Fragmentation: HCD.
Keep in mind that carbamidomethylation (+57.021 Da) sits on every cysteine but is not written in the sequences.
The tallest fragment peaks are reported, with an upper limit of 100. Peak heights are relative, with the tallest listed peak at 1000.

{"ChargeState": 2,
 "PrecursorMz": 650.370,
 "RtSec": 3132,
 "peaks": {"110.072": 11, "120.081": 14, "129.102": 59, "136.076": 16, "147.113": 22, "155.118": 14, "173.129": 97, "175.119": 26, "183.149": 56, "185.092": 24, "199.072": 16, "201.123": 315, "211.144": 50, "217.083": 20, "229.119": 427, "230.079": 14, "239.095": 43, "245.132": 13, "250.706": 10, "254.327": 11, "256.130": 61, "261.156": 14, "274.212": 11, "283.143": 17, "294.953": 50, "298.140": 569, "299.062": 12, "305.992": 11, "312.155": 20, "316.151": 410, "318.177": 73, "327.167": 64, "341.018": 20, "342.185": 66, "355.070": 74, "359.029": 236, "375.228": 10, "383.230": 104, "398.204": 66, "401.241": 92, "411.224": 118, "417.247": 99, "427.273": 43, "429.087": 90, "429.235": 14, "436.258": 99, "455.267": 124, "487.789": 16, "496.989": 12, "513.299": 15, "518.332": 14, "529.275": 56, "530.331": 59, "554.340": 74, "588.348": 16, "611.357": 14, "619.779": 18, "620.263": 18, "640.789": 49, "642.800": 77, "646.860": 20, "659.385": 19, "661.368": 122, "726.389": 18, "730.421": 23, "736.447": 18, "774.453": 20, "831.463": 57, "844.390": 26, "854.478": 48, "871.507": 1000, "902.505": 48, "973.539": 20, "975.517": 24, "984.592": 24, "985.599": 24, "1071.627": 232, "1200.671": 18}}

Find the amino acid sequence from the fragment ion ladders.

Precursor record: m/z 650.370 | charge 2+ | neutral mass 1298.725 Da.

The y series is read from the C-terminus and starts from water plus a proton (19.018):
y1 147.113: +128.095 = K
y2 261.156: +114.043 = N
y3 318.177: +57.021 = G
y4 417.247: +99.070 = V
y5 530.331: +113.084 = L/I
y6 661.368: +131.037 = M
y7 774.453: +113.085 = L/I
y8 871.507: +97.054 = P
y9 984.592: +113.085 = L/I
y10 1071.627: +87.035 = S
y11 1200.671: +129.044 = E
Going from the last y ion to the whole peptide (MH+): 99.06 = V

b-ion ladder, read starting at the N-terminus, from a single proton (1.007):
b2 229.119: +228.112 = maybe D + L/I, or E + V, or M + P; order not shown
b3 316.151: +87.032 = S
b4 429.235: +113.084 = L/I

For the matched peptide, VESIPIMLVGNK, the calculated mass is 1298.727 Da. The mass differences alone cannot distinguish L from I.

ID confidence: very strong
Fragment assignments: 147.113 is y(1) | 261.156 is y(2) | 318.177 is y(3) | 417.247 is y(4) | 530.331 is y(5) | 661.368 is y(6) | 774.453 is y(7) | 871.507 is y(8) | 436.258 is y(8)++ | 984.592 is y(9) | 1071.627 is y(10) | 1200.671 is y(11) | 229.119 is b(2) | 316.151 is b(3) | 429.235 is b(4) | 129.102 is y(1)-H2O | 513.299 is y(5)-NH3 | 854.478 is y(8)-NH3 | 298.140 is b(3)-H2O | 411.224 is b(4)-H2O | 201.123 is a(2) | 401.241 is a(4) | 183.149 is int IP-CO | 199.072 is int ES-H2O | 211.144 is int IP | 217.083 is int ES | 245.132 is int IM | 342.185 is int PIM | 455.267 is int IPIM | 554.340 is int PIMLV | 611.357 is int PIMLVG | 985.599 is y(9) isotope